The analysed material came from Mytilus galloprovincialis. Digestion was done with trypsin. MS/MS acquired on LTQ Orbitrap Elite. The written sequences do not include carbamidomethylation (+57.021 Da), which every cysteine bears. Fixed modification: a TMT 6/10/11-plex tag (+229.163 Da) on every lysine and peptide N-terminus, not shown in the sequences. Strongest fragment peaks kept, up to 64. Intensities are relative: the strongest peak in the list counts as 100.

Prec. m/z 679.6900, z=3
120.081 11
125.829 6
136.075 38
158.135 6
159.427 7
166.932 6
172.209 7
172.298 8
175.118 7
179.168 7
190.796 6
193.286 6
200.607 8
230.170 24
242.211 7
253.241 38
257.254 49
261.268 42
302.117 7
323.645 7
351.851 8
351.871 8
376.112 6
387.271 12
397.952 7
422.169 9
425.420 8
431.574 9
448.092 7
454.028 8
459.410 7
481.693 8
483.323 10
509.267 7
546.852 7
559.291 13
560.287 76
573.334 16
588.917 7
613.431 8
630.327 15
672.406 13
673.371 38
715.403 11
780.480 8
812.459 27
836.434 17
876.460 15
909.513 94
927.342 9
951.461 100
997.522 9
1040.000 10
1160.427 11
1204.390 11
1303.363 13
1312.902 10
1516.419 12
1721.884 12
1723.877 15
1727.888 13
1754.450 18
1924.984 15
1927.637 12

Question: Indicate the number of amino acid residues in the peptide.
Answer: It has 16 residues.

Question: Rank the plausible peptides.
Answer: NTDLYDLPGM[+15.9949]VADVLR, probability 99%

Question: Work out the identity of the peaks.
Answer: 136.075 [Y immonium], 175.118 [y1], 230.170 [tag ion], 302.117 [PGM[+15.9949] internal], 387.271 [y3], 560.287 [b3], 573.334 [y5], 672.406 [y6], 673.371 [b4], 812.459 [y8-CH4SO], 836.434 [b5], 876.460 [y8], 909.513 [y9-CH4SO], 951.461 [b6]

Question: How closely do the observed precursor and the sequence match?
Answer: With a calculated m/z of 679.6890, the error comes to +1.5 ppm.

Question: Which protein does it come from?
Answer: Mitochondria-eating protein (MGAL_10B062351, A0A8B6E895), residues 401 to 416.

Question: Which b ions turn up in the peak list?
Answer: b3, b4, b5 and b6.